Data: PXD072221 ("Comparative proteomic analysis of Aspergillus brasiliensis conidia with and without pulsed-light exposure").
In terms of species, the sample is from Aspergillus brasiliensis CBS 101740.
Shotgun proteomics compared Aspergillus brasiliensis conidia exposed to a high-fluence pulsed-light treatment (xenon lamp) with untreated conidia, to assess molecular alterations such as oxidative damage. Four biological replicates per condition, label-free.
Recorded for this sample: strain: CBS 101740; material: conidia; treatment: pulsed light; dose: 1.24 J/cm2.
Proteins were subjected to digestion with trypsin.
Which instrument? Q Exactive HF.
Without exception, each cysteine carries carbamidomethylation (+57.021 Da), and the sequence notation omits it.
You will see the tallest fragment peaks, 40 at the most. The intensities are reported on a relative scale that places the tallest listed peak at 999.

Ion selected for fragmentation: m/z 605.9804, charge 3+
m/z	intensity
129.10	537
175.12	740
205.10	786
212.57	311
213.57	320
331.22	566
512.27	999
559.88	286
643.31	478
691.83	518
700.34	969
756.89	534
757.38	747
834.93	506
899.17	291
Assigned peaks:
y1: 175.12
y2: 331.22
y8^2+: 512.27
y10^2+: 643.31
y11^2+: 700.34
y12^2+: 756.89
y14^2+: 834.93
b2: 205.10
y11-NH3^2+: 691.83
y12^2+ 13C: 757.38
Likeliest peptide: FGVLNFDHSKPQDRR
Conf.: very high, 99%
Mods: none
Formula: C80H122N26O23
Theoretical neutral mass: 1814.9176 Da
Precursor mass error: +1.0 ppm
Explained intensity: 80%
Bond coverage: 8 of 14
From protein: DUF676 domain-containing protein (ASPBRDRAFT_171236, A0A1L9URE2)
Residues: 314-328
Organism: Aspergillus brasiliensis
Precursor neutral mass: 1814.919 Da
Stretches of unproven order: F6-D7, H8-D13